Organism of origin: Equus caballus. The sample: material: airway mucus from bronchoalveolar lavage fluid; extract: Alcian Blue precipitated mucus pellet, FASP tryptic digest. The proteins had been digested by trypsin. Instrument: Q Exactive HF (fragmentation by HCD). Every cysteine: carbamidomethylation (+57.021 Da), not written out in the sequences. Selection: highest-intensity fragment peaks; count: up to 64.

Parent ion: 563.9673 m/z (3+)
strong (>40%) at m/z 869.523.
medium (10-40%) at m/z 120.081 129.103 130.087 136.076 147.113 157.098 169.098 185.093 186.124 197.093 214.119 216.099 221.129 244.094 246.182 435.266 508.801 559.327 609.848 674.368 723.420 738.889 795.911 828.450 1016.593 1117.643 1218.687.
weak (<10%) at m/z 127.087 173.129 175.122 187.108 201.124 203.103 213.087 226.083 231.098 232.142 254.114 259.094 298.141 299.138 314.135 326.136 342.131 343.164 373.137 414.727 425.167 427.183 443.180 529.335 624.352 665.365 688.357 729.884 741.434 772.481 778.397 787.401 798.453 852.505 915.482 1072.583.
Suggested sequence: VNEETTFPSRPSVVK
Probability: 0.99
PTMs: none | Molecular formula: C74H120N20O25 | Mass error: +4.0 ppm | Share of listed intensity explained: 79% | Backbone bonds with an ion: 11 of 14 | Source protein: Polymeric immunoglobulin receptor (PIGR, A0A9L0T780) | Protein positions: 445-459 | Species: Equus caballus | Specificity: one end was not made by the enzyme
Assigned peaks: 869.523 y8 | 214.119 b2 | 147.113 y1 | 609.848 y11²⁺ | 129.103 y1-H2O | 435.266 y8²⁺ | 120.081 F immonium | 1016.593 y9 | 738.889 y13²⁺ | 674.368 y12²⁺ | 508.801 y9²⁺ | 130.087 y1-NH3 | 169.098 int. SV-H2O | 244.094 int. NE | 197.093 b2-NH3 | 1117.643 y10 | 795.911 y14²⁺ | 185.093 int. PS | 246.182 y2 | 1218.687 y11 | 157.098 int. PS-CO | 216.099 int. NE-CO | 559.327 y10²⁺ | 186.124 a2 | 373.137 int. NEE | 173.129 y3²⁺ | 729.884 y13-H2O²⁺ | 259.094 int. EE | 203.103 int. TT | 326.136 b3-NH3 | 787.401 y14-NH3²⁺ | 665.365 y12-H2O²⁺ | 231.098 int. ET | 226.083 int. NE-H2O | 852.505 y8-NH3 | 343.164 b3 | 213.087 int. ET-H2O | 529.335 y5 | 624.352 int. PSRPSV | 187.108 int. SV